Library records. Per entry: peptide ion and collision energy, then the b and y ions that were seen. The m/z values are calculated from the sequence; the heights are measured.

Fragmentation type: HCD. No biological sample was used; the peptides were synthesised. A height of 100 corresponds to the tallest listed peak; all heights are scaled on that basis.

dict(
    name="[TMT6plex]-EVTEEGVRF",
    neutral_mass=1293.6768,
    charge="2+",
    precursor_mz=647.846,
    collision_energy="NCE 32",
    m_z=[166.086, 304.164, 359.213, 458.281, 478.277, 559.329, 565.306, 607.320, 688.371, 736.362, 817.414, 837.410, 874.436, 936.479, 973.504],
    intensity=[9, 7, 59, 32, 78, 21, 62, 49, 75, 14, 67, 41, 100, 53, 36],
    ann=["y1", "y5++", "b1", "b2", "y4", "b3", "b8++", "y5", "b4", "y6", "b5", "y7", "b6", "y8", "b7"]
)

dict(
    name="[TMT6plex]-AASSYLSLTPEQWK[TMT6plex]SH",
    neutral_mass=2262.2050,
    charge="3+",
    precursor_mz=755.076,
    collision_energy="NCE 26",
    m_z=[156.077, 243.109, 457.756, 570.804, 600.367, 621.327, 709.372, 786.446, 822.456, 909.488, 1011.059, 1022.572, 1054.575, 1123.620, 1140.600, 1241.648],
    intensity=[14, 14, 7, 100, 14, 21, 21, 14, 21, 21, 7, 7, 14, 29, 57, 7],
    ann=["y1", "y2", "y5++", "y7++", "y3", "y8++", "b5", "y4", "b6", "b7", "b14++", "b8", "b15++", "b9", "y7", "y8"]
)

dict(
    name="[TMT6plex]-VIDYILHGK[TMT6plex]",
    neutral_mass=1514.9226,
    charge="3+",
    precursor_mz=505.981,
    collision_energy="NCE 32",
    m_z=[285.682, 329.239, 342.224, 376.276, 398.766, 433.297, 442.323, 480.297, 542.324, 557.350, 570.356, 570.834, 594.353, 683.440, 720.413, 833.497, 946.581],
    intensity=[92, 5, 23, 10, 3, 100, 3, 13, 6, 44, 66, 2, 2, 19, 66, 63, 40],
    ann=["y3++", "b1", "y4++", "y1", "y5++", "y2", "b2", "y6++", "b7++", "b3", "y3", "b8++", "y8++", "y4", "b4", "b5", "b6"]
)

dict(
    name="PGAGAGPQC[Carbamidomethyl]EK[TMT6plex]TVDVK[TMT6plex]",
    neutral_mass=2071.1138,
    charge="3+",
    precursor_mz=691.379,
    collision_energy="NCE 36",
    m_z=[155.081, 226.119, 283.140, 354.177, 376.276, 411.199, 475.344, 574.376, 590.371, 636.310, 638.897, 641.824, 689.440, 692.348, 718.913, 741.882, 782.942, 790.487, 799.396, 831.468, 859.979, 895.498, 924.008, 959.527, 988.038],
    intensity=[31, 25, 24, 18, 25, 7, 41, 15, 28, 2, 13, 3, 12, 2, 32, 3, 12, 12, 7, 69, 100, 24, 38, 25, 38],
    ann=["b2", "b3", "b4", "b5", "y1", "b6", "y2", "y6++", "y3", "b8", "y7++", "b11++", "y4", "b12++", "y8++", "b13++", "y9++", "y5", "b14++", "y10++", "y11++", "y12++", "y13++", "y14++", "y15++"]
)

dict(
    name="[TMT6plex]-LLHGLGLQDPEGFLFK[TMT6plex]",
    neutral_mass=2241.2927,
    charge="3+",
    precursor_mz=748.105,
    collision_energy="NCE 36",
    m_z=[297.202, 325.713, 343.254, 376.276, 382.255, 410.766, 456.338, 467.308, 523.344, 531.337, 533.810, 588.851, 593.397, 636.428, 650.419, 701.898, 730.409, 763.503, 783.497, 796.948, 820.524, 840.518, 933.608, 950.530, 969.561, 1061.667, 1066.613, 1176.694, 1181.640],
    intensity=[21, 46, 36, 70, 17, 100, 54, 18, 83, 20, 13, 79, 30, 54, 21, 5, 12, 22, 22, 6, 28, 48, 18, 4, 17, 14, 69, 35, 15],
    ann=["b3++", "b4++", "b1", "y1", "b5++", "b6++", "b2", "b7++", "y2", "b8++", "y7++", "b9++", "b3", "y3", "b4", "b11++", "b12++", "b5", "y4", "y12++", "b6", "y5", "b7", "y15++", "y6", "b8", "y7", "b9", "y8"]
)

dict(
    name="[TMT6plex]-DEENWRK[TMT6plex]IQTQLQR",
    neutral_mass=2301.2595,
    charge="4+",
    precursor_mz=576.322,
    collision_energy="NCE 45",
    m_z=[175.119, 303.178, 345.197, 416.262, 472.926, 474.240, 510.621, 530.256, 544.320, 553.307, 567.335, 586.990, 603.282, 610.350, 622.388, 629.676, 645.368, 653.364, 710.057, 717.325, 765.427, 773.426, 886.510, 903.405],
    intensity=[100, 12, 54, 14, 4, 41, 4, 11, 16, 8, 5, 8, 38, 3, 13, 10, 27, 5, 5, 42, 6, 25, 16, 6],
    ann=["y1", "y2", "b1", "y3", "b7+++", "b2", "b8+++", "b6++", "y4", "b9+++", "y11+++", "b10+++", "b3", "y12+++", "y8++", "b11+++", "y5", "y13+++", "b13+++", "b4", "b8++", "y6", "y7", "b5"]
)

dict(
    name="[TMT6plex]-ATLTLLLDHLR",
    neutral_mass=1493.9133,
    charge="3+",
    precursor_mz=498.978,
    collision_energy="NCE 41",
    m_z=[175.119, 213.135, 270.648, 288.203, 301.207, 327.190, 383.732, 402.255, 425.262, 515.339, 540.289, 616.387, 653.373, 729.471, 766.457, 842.555, 879.541, 980.589],
    intensity=[39, 10, 4, 13, 19, 5, 2, 64, 92, 69, 40, 100, 50, 30, 27, 5, 6, 2],
    ann=["y1", "y3++", "y4++", "y2", "b1", "y5++", "y6++", "b2", "y3", "b3", "y4", "b4", "y5", "b5", "y6", "b6", "y7", "y8"]
)

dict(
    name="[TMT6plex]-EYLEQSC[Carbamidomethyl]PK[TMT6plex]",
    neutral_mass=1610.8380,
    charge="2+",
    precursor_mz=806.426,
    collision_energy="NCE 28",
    m_z=[359.213, 376.276, 473.328, 522.276, 633.359, 635.360, 720.391, 764.403, 848.450, 892.461, 977.492, 979.493, 1090.576, 1139.524, 1253.640],
    intensity=[53, 9, 100, 39, 27, 37, 37, 49, 35, 25, 24, 17, 16, 23, 16],
    ann=["b1", "y1", "y2", "b2", "y3", "b3", "y4", "b4", "y5", "b5", "y6", "b6", "y7", "b7", "y8"]
)

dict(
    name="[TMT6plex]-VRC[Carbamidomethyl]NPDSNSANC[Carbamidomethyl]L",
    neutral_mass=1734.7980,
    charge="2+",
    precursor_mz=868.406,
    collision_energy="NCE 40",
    m_z=[132.102, 292.133, 329.239, 406.175, 485.340, 486.250, 529.766, 586.788, 630.304, 645.370, 665.822, 722.844, 759.413, 971.493, 1058.525, 1172.568, 1259.600, 1444.680],
    intensity=[3, 30, 11, 3, 9, 100, 17, 41, 44, 3, 12, 19, 19, 39, 4, 9, 6, 4],
    ann=["y1", "y2", "b1", "y3", "b2", "b6++", "b7++", "b8++", "b9++", "b3", "b10++", "b11++", "b4", "b6", "b7", "b8", "b9", "b11"]
)

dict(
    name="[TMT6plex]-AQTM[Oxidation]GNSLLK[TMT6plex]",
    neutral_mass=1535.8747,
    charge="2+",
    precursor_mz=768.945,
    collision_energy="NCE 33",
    m_z=[301.207, 376.276, 429.266, 489.360, 530.314, 602.444, 677.349, 689.476, 734.370, 803.519, 848.413, 860.540, 935.445, 1007.576, 1048.529, 1108.623, 1161.614, 1236.682],
    intensity=[68, 100, 53, 49, 32, 18, 8, 23, 3, 7, 6, 28, 7, 6, 8, 7, 12, 5],
    ann=["b1", "y1", "b2", "y2", "b3", "y3", "b4", "y4", "b5", "y5", "b6", "y6", "b7", "y7", "b8", "y8", "b9", "y9"]
)

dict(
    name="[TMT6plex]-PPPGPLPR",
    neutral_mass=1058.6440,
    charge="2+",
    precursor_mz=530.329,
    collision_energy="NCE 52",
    m_z=[175.119, 272.172, 318.695, 327.223, 385.256, 424.276, 482.309, 539.330, 578.350, 636.383, 675.403, 733.436, 788.487],
    intensity=[56, 43, 1, 26, 2, 8, 14, 10, 100, 22, 1, 27, 2],
    ann=["y1", "y2", "y6++", "b1", "y3", "b2", "y4", "y5", "b4", "y6", "b5", "y7", "b6"]
)

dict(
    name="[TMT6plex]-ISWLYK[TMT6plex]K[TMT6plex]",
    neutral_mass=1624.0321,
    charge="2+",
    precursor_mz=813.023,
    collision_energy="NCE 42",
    m_z=[343.254, 376.276, 430.286, 616.366, 641.900, 729.450, 733.534, 892.513, 896.597, 1009.681, 1282.792],
    intensity=[84, 81, 100, 69, 8, 49, 44, 23, 45, 24, 14],
    ann=["b1", "y1", "b2", "b3", "y6++", "b4", "y2", "b5", "y3", "y4", "y6"]
)

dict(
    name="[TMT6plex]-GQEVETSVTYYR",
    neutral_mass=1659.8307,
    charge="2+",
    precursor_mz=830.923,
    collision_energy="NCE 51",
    m_z=[175.119, 287.192, 338.182, 415.250, 501.246, 544.293, 602.293, 643.361, 701.362, 772.404, 788.394, 873.452, 889.441, 960.484],
    intensity=[47, 33, 6, 40, 4, 100, 2, 31, 1, 25, 1, 7, 2, 3],
    ann=["y1", "b1", "y2", "b2", "y3", "b3", "y4", "b4", "y5", "b5", "y6", "b6", "y7", "b7"]
)